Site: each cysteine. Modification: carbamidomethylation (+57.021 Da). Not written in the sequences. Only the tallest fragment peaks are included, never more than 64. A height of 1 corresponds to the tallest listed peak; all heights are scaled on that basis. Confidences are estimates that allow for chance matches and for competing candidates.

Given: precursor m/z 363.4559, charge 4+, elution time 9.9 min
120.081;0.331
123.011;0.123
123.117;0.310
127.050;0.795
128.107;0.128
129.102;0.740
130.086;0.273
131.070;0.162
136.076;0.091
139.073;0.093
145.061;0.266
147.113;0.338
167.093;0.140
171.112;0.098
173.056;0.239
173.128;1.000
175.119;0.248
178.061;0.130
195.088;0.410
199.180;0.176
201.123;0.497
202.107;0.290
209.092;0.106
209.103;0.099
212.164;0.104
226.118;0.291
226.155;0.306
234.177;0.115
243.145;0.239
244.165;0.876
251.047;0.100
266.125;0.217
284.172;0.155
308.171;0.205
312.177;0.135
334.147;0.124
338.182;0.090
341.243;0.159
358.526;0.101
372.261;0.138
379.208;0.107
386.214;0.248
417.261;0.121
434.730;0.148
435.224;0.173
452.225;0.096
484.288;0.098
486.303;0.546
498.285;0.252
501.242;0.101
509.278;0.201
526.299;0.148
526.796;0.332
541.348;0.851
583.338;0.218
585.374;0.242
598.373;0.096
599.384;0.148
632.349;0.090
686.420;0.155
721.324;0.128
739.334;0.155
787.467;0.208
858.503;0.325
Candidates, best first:
1) IGDLGHATSINKPK, 0.99
Modifications: none
Elemental formula: C63H107N19O20
Calculated monoisotopic mass: 1449.7940 Da
Mass error: +0.4 ppm
Source protein: Wee1-like protein kinase 2 (WEE2, P0C1S8)
Location: 378-391
Matched peaks: 129.102 (y1-18); 130.086 (y1-17); 147.113 (y1); 171.112 (b2); 226.155 (y2-18); 244.165 (y2); 266.125 (internal-GHA); 308.171 (internal-LGH); 372.261 (y3); 379.208 (internal-LGHA); 486.303 (y4); 498.285 (y9^2); 526.796 (y10^2); 583.338 (y11^2); 599.384 (y5); 686.420 (y6); 787.467 (y7); 858.503 (y8)

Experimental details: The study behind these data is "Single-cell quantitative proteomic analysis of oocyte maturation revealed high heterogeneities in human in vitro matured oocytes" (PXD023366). Taxon: Homo sapiens. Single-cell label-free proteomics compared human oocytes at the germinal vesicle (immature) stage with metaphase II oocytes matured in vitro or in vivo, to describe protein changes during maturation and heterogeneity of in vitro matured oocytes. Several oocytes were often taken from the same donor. Sample details: material: oocyte (single cell); time: metaphase II; treatment: in vitro maturation. Digestion enzyme: trypsin. Fragment spectra were generated by HCD and measured on Q Exactive HF.